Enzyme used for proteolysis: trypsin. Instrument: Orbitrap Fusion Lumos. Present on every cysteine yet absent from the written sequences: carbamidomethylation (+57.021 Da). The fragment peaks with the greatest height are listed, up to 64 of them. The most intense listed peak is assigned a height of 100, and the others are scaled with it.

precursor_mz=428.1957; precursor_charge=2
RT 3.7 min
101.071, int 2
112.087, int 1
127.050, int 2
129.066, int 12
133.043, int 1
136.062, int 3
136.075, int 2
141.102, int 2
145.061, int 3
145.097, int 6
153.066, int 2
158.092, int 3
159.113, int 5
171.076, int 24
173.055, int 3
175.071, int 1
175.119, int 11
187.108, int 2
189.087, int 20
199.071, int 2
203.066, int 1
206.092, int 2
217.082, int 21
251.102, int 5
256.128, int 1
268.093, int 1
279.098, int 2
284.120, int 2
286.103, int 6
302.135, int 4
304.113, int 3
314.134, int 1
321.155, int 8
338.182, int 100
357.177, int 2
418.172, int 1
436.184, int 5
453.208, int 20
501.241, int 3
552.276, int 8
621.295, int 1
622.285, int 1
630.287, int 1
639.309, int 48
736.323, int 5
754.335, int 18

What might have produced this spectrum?
TSDVDYR
Estimated probability: 99%

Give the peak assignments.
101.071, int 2 [?]
112.087, int 1 [immonium R-NH3]
127.050, int 2 [?]
129.066, int 12 [?]
133.043, int 1 [?]
136.062, int 3 [?]
136.075, int 2 [immonium Y]
141.102, int 2 [?]
145.061, int 3 [?]
145.097, int 6 [?]
153.066, int 2 [?]
158.092, int 3 [y1-NH3]
159.113, int 5 [?]
171.076, int 24 [b2-H2O]
173.055, int 3 [?]
175.071, int 1 [SD-CO internal]
175.119, int 11 [y1]
187.108, int 2 [?]
189.087, int 20 [b2]
199.071, int 2 [?]
203.066, int 1 [SD internal]
206.092, int 2 [?]
217.082, int 21 [?]
251.102, int 5 [DY-CO internal]
256.128, int 1 [?]
268.093, int 1 [?]
279.098, int 2 [DY internal]
284.120, int 2 [?]
286.103, int 6 [b3-H2O]
302.135, int 4 [SDV internal]
304.113, int 3 [b3]
314.134, int 1 [?]
321.155, int 8 [y2-NH3]
338.182, int 100 [y2]
357.177, int 2 [?]
418.172, int 1 [?]
436.184, int 5 [y3-NH3]
453.208, int 20 [y3]
501.241, int 3 [?]
552.276, int 8 [y4]
621.295, int 1 [?]
622.285, int 1 [?]
630.287, int 1 [?]
639.309, int 48 [?]
736.323, int 5 [y6-H2O]
754.335, int 18 [y6]